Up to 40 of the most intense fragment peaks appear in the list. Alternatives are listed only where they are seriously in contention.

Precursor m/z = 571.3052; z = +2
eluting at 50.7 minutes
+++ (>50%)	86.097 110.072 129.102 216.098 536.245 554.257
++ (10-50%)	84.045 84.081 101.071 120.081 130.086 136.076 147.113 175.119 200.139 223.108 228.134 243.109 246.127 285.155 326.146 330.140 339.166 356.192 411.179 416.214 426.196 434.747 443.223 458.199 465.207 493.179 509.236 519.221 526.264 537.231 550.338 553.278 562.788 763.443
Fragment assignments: 147.113 is y1 | 434.747 is y7++ | 411.179 is b3 | 129.102 is y1-H2O | 130.086 is y1-NH3 | 246.127 is a2 | 562.788 is p-NH3++ | 84.045 is imm. E-H2O | 84.081 is imm. K-NH3 | 86.097 is imm. L/I | 101.071 is imm. Q | 110.072 is imm. H
Candidates:
#1 C(cam)LHLQLTEK: fairly confident, 90%
Modifications: carbamidomethylation on C1 | Calculated monoisotopic mass: 1140.5961 Da | Share of listed intensity explained: 33% | Order not shown by the fragments: C1-L2, L4-E8

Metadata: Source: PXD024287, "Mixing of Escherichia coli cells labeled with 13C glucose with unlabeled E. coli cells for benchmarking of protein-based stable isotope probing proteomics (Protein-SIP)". Sample origin: Escherichia coli. Experimental condition: strain: K-12; material: cell pellet; medium: M9 minimal medium with glucose. The peptides result from digestion with trypsin. Recorded with HCD fragmentation (instrument: Q Exactive Plus).